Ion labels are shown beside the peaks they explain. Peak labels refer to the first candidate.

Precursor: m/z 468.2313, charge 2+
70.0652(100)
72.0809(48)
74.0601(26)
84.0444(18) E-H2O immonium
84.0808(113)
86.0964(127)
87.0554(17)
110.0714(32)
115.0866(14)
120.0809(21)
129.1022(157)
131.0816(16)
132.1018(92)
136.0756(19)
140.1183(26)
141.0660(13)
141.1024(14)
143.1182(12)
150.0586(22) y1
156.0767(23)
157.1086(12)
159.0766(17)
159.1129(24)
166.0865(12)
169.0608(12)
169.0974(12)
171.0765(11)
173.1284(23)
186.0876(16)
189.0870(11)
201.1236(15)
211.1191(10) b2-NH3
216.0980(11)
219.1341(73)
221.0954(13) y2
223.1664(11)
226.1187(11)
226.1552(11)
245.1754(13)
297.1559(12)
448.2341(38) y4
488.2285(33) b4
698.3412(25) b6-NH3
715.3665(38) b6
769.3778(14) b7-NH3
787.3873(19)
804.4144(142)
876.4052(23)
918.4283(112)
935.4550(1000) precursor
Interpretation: RAMEARAM, 90%
Modified residues: none | Molecular formula: C36H66N14O11S2 | Calculated mass: 934.4477 Da | Matched intensity: 45% | Bond coverage: 3 of 7 | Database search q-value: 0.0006 | Source protein: Cleavage stimulation factor subunit 2 (CSTF2, P33240) | Organism: Homo sapiens

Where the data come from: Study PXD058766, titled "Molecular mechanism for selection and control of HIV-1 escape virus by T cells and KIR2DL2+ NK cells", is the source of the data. Species in the dataset: Homo sapiens and Human immunodeficiency virus 1. Recorded for this sample: strain: CD4.221-C*12:02; material: B lymphoblastoid cells; treatment: HIV-1 NL4-3 PolV472A infection; genotype: virus Pol V472A mutant; time: 3 days post infection; extract: HLA class I peptides (W6/32 immunoprecipitation); fraction: even fraction pool. Data were acquired on peptides that had not been treated with a protease. Recorded on Q Exactive HF.